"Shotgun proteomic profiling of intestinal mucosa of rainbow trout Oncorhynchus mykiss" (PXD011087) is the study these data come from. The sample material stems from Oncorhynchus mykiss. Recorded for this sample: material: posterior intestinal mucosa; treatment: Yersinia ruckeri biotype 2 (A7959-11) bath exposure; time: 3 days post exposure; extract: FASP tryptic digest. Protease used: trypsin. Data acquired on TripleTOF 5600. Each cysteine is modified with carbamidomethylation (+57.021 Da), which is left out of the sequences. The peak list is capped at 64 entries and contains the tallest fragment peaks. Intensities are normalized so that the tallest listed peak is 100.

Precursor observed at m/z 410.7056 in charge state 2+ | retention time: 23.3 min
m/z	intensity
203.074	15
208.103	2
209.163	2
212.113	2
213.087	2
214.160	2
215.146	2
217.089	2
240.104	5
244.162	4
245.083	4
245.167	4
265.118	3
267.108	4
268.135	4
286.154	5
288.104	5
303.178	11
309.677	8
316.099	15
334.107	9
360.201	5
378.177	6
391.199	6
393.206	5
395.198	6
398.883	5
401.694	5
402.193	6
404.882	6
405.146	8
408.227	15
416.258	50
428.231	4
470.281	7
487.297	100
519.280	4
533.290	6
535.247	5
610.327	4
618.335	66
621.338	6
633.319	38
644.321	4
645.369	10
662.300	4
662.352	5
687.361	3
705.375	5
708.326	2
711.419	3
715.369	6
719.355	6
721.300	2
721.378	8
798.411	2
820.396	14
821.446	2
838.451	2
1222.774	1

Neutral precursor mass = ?
Neutral mass: 819.397 Da; formula: (m/z − 1.00728) × 2.

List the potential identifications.
* DSMALQR [fairly high]

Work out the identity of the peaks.
286.154	y2-17
303.178	y2
309.677	y5^2
316.099	b3-18
334.107	b3
401.694	parent-18^2
402.193	parent-17^2
405.146	b4
416.258	y3
470.281	y4-17
487.297	y4
618.335	y5
687.361	y6-18
705.375	y6
820.396	parent

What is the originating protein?
Stress-70 protein, mitochondrial (LOC110504772, A0A8C7QE12), residues 306 to 312 (shared; other genes: 2).

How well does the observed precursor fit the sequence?
By calculation the m/z is 410.7027, which means an error of +7.0 ppm.